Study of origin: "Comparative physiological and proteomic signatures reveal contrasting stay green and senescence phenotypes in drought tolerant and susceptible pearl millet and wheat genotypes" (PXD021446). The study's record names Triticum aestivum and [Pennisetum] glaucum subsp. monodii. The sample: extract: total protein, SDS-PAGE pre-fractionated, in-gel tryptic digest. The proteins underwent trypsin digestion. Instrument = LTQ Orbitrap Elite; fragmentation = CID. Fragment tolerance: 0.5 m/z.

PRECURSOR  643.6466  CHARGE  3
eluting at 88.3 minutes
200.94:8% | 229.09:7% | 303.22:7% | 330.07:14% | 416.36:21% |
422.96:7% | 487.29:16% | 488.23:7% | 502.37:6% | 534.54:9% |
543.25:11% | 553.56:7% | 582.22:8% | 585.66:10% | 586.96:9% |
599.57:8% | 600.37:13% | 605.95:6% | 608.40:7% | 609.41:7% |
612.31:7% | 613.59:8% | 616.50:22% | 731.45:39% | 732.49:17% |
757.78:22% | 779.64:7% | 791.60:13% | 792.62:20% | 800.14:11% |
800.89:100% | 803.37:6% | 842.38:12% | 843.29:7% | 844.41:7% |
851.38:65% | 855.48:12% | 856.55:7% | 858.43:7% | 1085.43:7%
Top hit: DITPDDK[Carbamyl]QELDEALQR
Certainty: likely, 70%
Competing matches: anything else (long shot, 30%)
Peak assignments: {"y2": 303.22, "y3": 416.36, "y5": 616.50, "y6": 731.45, "y7": 844.41, "y7++": 422.96, "y14++": 851.38, "b2": 229.09, "b3": 330.07, "b9": 1085.43, "b9++": 543.25, "b13++": 757.78, "y13-H2O++": 791.60, "y4 or y8++": 487.29, "y14-NH3++ or y14-H2O++": 842.38, "y6 M+1": 732.49}